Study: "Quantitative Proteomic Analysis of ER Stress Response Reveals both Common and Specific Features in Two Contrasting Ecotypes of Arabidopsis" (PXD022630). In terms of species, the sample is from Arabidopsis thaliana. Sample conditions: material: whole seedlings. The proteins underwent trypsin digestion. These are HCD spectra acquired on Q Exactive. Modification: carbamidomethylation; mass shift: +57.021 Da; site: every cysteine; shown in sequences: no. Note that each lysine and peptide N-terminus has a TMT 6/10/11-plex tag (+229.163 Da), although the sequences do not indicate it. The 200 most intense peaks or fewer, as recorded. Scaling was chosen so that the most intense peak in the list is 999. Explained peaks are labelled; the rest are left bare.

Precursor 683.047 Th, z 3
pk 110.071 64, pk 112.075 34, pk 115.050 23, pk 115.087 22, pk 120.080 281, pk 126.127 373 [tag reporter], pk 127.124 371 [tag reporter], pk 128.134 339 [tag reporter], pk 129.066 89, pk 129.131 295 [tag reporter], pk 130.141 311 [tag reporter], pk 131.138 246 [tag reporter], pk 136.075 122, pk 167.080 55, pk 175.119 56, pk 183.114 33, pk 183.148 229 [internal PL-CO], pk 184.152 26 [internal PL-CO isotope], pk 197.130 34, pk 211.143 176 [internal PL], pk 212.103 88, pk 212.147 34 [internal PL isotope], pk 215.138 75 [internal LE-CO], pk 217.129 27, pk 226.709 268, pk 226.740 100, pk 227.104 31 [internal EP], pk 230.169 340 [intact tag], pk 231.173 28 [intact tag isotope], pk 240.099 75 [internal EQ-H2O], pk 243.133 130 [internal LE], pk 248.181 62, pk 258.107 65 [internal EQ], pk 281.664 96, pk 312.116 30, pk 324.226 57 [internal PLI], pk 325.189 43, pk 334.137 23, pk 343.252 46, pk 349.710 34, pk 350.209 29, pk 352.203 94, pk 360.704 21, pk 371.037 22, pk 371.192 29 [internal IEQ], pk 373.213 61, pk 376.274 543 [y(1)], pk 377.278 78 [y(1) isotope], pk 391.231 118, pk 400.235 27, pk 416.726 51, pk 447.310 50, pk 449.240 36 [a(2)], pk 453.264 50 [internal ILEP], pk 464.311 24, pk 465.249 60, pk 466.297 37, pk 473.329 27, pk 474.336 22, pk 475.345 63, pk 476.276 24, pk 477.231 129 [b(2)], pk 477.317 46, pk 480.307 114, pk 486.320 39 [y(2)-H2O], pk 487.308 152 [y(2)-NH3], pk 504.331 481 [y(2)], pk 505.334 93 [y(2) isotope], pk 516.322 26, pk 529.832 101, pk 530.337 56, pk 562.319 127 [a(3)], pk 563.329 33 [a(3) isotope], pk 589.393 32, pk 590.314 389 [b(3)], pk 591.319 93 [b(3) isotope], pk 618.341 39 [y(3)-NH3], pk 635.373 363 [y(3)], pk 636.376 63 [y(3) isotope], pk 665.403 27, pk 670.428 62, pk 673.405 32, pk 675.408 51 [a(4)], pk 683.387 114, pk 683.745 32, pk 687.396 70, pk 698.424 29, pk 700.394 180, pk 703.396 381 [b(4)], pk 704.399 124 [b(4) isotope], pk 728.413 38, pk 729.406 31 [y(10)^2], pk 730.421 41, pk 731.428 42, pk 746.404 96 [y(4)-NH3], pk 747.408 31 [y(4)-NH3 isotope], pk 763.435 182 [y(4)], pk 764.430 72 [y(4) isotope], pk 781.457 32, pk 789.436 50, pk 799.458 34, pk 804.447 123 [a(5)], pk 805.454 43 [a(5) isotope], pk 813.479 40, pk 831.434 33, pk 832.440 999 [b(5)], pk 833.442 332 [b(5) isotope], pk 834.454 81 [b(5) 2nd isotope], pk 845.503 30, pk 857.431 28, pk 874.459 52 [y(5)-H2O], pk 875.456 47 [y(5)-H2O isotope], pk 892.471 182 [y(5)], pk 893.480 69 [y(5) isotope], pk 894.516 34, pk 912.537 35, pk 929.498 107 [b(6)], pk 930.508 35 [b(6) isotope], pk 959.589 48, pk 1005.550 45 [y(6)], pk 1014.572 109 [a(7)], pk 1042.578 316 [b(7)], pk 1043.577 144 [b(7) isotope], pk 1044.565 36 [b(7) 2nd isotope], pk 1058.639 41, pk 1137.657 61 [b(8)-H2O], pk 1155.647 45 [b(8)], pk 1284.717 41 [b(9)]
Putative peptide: SCILEPLIEQMQK 0.99
Formula: C84[13C]8H157N19[15N]2O26S2
Intensity explained: 72%
Cleavages seen: 11 of 12
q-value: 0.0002
Neutral mass: 2046.119 Da
Order not fixed by the main ion series: S1-C2
Probably mixed in: IHFATLPNIIPSELVR/3 at m/z 683.74, with y(1) = 175.119, b(2) = 480.307, b(4) = 698.424, y(6) = 700.394, b(5) = 799.458, y(7) = 813.479, b(6) = 912.537